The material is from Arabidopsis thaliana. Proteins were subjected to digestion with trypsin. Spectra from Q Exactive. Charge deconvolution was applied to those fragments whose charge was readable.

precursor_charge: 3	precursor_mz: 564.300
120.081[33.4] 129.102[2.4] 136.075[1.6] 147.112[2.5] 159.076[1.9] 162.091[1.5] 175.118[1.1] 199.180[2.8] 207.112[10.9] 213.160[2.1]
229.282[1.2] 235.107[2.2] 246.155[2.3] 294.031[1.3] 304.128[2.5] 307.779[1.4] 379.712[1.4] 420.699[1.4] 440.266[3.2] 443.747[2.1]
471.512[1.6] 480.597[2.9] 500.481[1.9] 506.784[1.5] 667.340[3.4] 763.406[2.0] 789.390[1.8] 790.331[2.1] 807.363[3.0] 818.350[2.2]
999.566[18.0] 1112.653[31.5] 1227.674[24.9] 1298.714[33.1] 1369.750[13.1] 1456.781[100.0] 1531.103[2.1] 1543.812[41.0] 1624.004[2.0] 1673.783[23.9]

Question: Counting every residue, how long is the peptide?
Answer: It has 17 residues.

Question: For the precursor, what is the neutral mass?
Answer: A neutral mass of 1689.878 Da follows from (m/z − 1.00728) × 3.

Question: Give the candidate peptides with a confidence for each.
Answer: FSSAADILAGTSAARPR 99%

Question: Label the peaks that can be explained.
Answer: 120.08 = Imm-F, 159.08 = int(SA), 175.12 = y1, 207.11 = a2, 235.11 = b2, 304.13 = b3-H2O, 379.71 = y7^2, 443.75 = y9^2, 763.41 = y16-H2O^2, 999.57 = y10, 1112.65 = y11, 1227.67 = y12, 1298.71 = y13, 1369.75 = y14, 1456.78 = y15, 1543.81 = y16

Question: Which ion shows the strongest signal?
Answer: m/z 1456.781 is identified as y15, representing the last 15 residues (SAADILAGTSAARPR), charge 1+.